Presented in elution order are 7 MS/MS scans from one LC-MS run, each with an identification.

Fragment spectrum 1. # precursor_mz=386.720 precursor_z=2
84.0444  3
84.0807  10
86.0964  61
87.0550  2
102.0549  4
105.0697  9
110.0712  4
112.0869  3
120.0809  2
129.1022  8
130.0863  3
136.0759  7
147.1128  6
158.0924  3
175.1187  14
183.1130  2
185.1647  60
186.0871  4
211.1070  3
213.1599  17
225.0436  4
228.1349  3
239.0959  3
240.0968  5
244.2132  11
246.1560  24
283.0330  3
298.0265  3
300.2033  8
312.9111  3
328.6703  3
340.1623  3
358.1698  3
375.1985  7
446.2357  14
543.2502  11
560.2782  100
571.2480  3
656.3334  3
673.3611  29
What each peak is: 175.1187 is y1, 246.1560 is y2, 375.1985 is y3, 446.2357 is y4, 560.2782 is y5, 673.3611 is y6, 213.1599 is b2, 158.0924 is y1-NH3, 358.1698 is y3-NH3, 543.2502 is y5-NH3, 656.3334 is y6-NH3, 328.6703 is y6-NH3^2, 185.1647 is a2, 186.0871 is NA internal, 228.1349 is LN internal, 84.0444 is imm E-H2O, 86.0964 is imm L/I, 87.0550 is imm N, 102.0549 is imm E, 112.0869 is imm R-NH3
Likeliest peptide: VLNAEAR (very high)
Precursor neutral mass: 771.425 Da

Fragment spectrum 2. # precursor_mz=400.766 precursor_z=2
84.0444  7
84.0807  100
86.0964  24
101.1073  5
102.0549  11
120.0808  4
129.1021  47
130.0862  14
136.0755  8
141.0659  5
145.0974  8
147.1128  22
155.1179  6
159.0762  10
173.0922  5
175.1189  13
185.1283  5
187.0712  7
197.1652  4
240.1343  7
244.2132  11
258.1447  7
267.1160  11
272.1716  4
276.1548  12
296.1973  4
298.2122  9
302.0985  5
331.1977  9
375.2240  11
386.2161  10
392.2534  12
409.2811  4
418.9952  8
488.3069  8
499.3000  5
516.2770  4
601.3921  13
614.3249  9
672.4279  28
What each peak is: 147.1128 is y1, 276.1548 is y2, 375.2240 is y3, 488.3069 is y4, 601.3921 is y5, 672.4279 is y6, 129.1021 is y1-H2O, 130.0862 is y1-NH3, 258.1447 is y2-H2O, 296.1973 is b3-NH3, 409.2811 is b4-NH3, 101.1073 is a1, 392.2534 is prec-NH3^2, 298.2122 is ALI internal, 84.0444 is imm E-H2O, 84.0807 is imm K-NH3, 86.0964 is imm L/I, 102.0549 is imm E
Likeliest peptide: KALIVEK (very high)
Precursor neutral mass: 799.517 Da

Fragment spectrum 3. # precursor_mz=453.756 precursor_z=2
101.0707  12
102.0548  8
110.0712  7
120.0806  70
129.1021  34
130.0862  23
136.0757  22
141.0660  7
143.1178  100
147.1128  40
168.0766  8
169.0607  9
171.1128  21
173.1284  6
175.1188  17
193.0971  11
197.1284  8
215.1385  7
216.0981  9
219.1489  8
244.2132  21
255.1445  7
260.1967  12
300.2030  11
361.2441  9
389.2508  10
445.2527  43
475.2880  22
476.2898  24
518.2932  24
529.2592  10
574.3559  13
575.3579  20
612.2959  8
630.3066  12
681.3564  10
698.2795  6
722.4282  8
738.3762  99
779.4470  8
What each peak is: 147.1128 is y1, 260.1967 is y2, 361.2441 is y3, 475.2880 is y4, 574.3559 is y5, 129.1021 is y1-H2O, 130.0862 is y1-NH3, 168.0766 is b2-H2O, 169.0607 is b2-NH3, 101.0707 is a1, 120.0806 is imm F
Likeliest peptide: QGFVNTLK (very high)
Precursor neutral mass: 905.497 Da

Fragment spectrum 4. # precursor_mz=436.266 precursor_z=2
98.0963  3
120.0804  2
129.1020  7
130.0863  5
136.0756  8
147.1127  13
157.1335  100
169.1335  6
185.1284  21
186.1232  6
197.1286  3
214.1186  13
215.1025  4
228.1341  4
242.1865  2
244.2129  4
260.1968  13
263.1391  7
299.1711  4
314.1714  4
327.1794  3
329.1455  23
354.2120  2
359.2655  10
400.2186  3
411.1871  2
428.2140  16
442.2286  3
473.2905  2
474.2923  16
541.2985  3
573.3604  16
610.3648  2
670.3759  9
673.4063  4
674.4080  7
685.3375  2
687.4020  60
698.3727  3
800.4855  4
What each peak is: 147.1127 is y1, 260.1968 is y2, 359.2655 is y3, 474.2923 is y4, 573.3604 is y5, 687.4020 is y6, 800.4855 is y7, 185.1284 is b2, 299.1711 is b3, 129.1020 is y1-H2O, 130.0863 is y1-NH3, 242.1865 is y2-H2O, 670.3759 is y6-NH3, 157.1335 is a2, 186.1232 is NV-CO internal, 214.1186 is NV internal, 215.1025 is VD internal, 228.1341 is LN internal, 314.1714 is VDV internal, 329.1455 is NVD internal, 428.2140 is NVDV internal, 442.2286 is LNVD internal
Likeliest peptide: ALNVDVLK (very high)
Precursor neutral mass: 870.517 Da

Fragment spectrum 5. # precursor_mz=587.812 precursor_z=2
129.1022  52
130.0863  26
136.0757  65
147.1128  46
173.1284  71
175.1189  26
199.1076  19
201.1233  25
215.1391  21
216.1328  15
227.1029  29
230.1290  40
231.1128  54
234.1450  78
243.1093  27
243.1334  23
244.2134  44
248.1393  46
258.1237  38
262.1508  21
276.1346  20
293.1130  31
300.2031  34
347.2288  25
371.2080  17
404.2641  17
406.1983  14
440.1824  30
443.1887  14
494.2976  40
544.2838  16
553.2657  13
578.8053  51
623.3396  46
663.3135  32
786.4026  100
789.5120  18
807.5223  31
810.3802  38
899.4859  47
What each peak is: 147.1128 is y1, 234.1450 is y2, 347.2288 is y3, 494.2976 is y4, 623.3396 is y5, 786.4026 is y6, 899.4859 is y7, 276.1346 is b2, 129.1022 is y1-H2O, 130.0863 is y1-NH3, 216.1328 is y2-H2O, 258.1237 is b2-H2O, 371.2080 is b3-H2O, 663.3135 is b5-H2O, 810.3802 is b6-H2O, 248.1393 is a2, 578.8053 is prec-H2O^2, 173.1284 is LS-CO internal, 201.1233 is LS internal, 293.1130 is YE internal, 406.1983 is IYE internal, 440.1824 is YEF internal, 553.2657 is FIYE internal, 136.0757 is imm Y
Likeliest peptide: QFIYEFLSK (very high)
Precursor neutral mass: 1173.609 Da

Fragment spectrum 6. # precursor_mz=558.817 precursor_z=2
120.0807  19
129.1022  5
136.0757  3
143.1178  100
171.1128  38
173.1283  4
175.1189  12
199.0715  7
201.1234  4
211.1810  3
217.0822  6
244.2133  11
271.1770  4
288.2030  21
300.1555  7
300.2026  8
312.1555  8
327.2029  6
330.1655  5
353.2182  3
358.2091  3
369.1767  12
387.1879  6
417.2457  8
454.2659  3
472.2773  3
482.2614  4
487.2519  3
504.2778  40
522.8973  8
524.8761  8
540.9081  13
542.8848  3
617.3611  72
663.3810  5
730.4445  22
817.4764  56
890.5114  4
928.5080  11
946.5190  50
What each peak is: 175.1189 is y1, 288.2030 is y2, 417.2457 is y3, 504.2778 is y4, 617.3611 is y5, 730.4445 is y6, 817.4764 is y7, 946.5190 is y8, 171.1128 is b2, 300.1555 is b3, 387.1879 is b4, 271.1770 is y2-NH3, 487.2519 is y4-NH3, 928.5080 is y8-H2O, 369.1767 is b4-H2O, 482.2614 is b5-H2O, 143.1178 is a2, 173.1283 is SI-CO internal, 199.0715 is ES-H2O internal, 201.1234 is SI internal, 217.0822 is ES internal, 312.1555 is IES-H2O internal, 330.1655 is IES internal
Likeliest peptide: GIESILSELR (very high)
Precursor neutral mass: 1115.619 Da

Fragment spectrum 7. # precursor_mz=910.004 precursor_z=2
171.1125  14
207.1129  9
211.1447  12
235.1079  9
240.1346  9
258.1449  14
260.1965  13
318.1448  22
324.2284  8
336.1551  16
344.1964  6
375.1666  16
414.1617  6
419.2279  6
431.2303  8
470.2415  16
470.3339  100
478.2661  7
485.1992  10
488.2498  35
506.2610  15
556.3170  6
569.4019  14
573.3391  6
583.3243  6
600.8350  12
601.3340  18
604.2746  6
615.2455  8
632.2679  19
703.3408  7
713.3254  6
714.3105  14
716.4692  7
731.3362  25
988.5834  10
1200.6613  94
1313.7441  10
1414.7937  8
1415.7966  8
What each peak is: 260.1965 is y2, 470.3339 is y4, 569.4019 is y5, 716.4692 is y6, 988.5834 is y9, 1200.6613 is y11, 600.8350 is y11^2, 1313.7441 is y12, 1414.7937 is y13, 171.1125 is b2, 258.1449 is b3, 506.2610 is b5, 240.1346 is b3-H2O, 488.2498 is b5-H2O, 601.3340 is b6-H2O, 478.2661 is a5, 207.1129 is SF-CO internal, 211.1447 is LP internal, 235.1079 is SF internal, 318.1448 is SFT-H2O internal, 324.2284 is PLL internal, 336.1551 is SFT internal, 344.1964 is FVP internal, 414.1617 is PDSN internal, 485.1992 is PDSNA internal, 632.2679 is PDSNAF internal, 1415.7966 is y13 13C
Likeliest peptide: GISFTLPDSNAFVPLLK (very high)
Precursor neutral mass: 1817.993 Da

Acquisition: Sampled organism(s): Entamoeba histolytica HM-1:IMSS. DSP crosslinking, anti-HA agarose immunoprecipitation, HA-peptide elution; SP3 cleanup, reduction/alkylation, on-bead trypsin digestion; nanoLC C18 reverse-phase, Orbitrap Fusion Lumos DDA with HCD; Mascot/Scaffold search. Sample details: strain: HM-1:IMSS; material: trophozoites; genotype: HA-EhRacM overexpression; treatment: DSP crosslinking; medium: BIS medium; extract: anti-HA co-immunoprecipitation eluate. Digestion was done with trypsin. Analysis was carried out on Orbitrap Fusion Lumos.